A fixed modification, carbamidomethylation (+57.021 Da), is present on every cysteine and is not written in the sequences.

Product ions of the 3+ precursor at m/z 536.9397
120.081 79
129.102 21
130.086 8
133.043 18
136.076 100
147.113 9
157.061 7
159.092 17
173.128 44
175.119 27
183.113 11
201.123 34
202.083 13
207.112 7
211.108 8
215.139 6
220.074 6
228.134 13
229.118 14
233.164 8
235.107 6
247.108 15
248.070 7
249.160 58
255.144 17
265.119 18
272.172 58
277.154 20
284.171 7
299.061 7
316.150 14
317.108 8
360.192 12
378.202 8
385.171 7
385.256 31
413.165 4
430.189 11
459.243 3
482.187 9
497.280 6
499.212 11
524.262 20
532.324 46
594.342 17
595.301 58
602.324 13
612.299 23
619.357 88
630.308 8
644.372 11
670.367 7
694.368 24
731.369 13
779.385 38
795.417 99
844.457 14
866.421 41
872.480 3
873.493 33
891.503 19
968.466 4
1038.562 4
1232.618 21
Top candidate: LNSDLSLSCSFIPR
Match confidence: very high
Mods: only the fixed ones | Formula: C69H113N19O23S | Precursor error: -0.3 ppm | Intensity explained: 39% | Backbone bonds with an ion: 10 of 13 | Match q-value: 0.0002 | Protein: Calponin-homology (CH) domain-containing protein (NEMVEDRAFT_v1g239614, A7RNL3) | Residues: 2380-2393 | Taxon: Nematostella vectensis | Precursor neutral mass: 1607.797 Da
Annotated peaks: {"619.357": "y(5)", "120.081": "imm F", "272.172": "y(2)", "532.324": "y(4)", "866.421": "y(7)", "779.385": "y(6)", "385.256": "y(3)", "175.119": "y(1)", "612.299": "b(6)-H2O", "133.043": "imm C(cam)", "255.144": "y(2)-NH3", "316.150": "int SDL", "602.324": "y(5)-NH3", "228.134": "b(2)", "430.189": "b(4)", "630.308": "b(6)", "317.108": "int NSD", "211.108": "b(2)-NH3", "413.165": "b(4)-NH3"}

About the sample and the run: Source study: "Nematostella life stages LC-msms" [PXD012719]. The sample analysed here came from Nematostella vectensis. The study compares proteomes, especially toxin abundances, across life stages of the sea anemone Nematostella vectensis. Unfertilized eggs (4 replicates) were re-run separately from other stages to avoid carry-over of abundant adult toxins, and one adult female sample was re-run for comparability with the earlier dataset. The protease used was trypsin. The instrument in this experiment was Q Exactive. These are deconvoluted peaks, so an ion of higher charge, the precursor included, can appear at its 1+ m/z.